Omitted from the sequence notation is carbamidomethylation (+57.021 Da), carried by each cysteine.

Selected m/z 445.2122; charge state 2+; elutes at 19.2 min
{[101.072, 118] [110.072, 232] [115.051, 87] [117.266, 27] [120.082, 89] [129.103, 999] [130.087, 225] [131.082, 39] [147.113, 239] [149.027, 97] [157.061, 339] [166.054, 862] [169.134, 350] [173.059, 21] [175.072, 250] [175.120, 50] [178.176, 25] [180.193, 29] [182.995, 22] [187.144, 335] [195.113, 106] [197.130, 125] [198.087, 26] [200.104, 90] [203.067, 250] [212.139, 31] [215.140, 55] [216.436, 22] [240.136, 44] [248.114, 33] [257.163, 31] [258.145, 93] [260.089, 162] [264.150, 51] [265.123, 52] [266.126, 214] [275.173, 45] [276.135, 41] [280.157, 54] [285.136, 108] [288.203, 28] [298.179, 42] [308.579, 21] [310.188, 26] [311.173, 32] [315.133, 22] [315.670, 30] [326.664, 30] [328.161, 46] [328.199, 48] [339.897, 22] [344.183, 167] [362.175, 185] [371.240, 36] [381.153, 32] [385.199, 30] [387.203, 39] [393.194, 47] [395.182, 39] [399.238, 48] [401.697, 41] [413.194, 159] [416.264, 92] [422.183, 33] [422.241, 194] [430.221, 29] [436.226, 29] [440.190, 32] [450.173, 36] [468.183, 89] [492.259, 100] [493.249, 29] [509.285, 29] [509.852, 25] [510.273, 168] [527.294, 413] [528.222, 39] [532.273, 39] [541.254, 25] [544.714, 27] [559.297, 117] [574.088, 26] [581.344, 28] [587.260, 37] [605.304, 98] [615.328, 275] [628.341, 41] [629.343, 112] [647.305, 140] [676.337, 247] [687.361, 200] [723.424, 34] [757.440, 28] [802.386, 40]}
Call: SDGAHFQK (prob. 0.99)
Calculated monoisotopic mass: 888.4090 Da
Share of listed intensity explained: 41%
Bonds covered: 7 of 7
Source protein: Intraflagellar transport protein 27 homolog (IFT27, Q9BW83)
Protein positions: 27-34
Taxon: Homo sapiens
Neutral mass: 888.410 Da
Order taken from the database: none
Identified fragments: 101.072 -> immonium Q, 110.072 -> immonium H, 120.082 -> immonium F, 129.103 -> y1-H2O, 130.087 -> y1-NH3, 147.113 -> y1, 175.072 -> a2, 203.067 -> b2, 257.163 -> y2-H2O, 258.145 -> y2-NH3, 260.089 -> b3, 266.126 -> int(GAH), 275.173 -> y2, 280.157 -> y4²⁺, 315.670 -> y5²⁺, 344.183 -> y6²⁺, 381.153 -> int(DGAH), 401.697 -> y7²⁺, 413.194 -> int(HFQ), 422.241 -> y3, 440.190 -> a5, 450.173 -> b5-H2O, 468.183 -> b5, 559.297 -> y4, 687.361 -> y6, 802.386 -> y7

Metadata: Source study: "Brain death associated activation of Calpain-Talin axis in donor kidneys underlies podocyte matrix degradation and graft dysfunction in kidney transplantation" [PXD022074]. Sample organism: Homo sapiens. Sample details: run type: fraction series; material: kidney cortex biopsy, pooled; fraction: gel slice 20. Protease: trypsin. Measured on Q Exactive HF.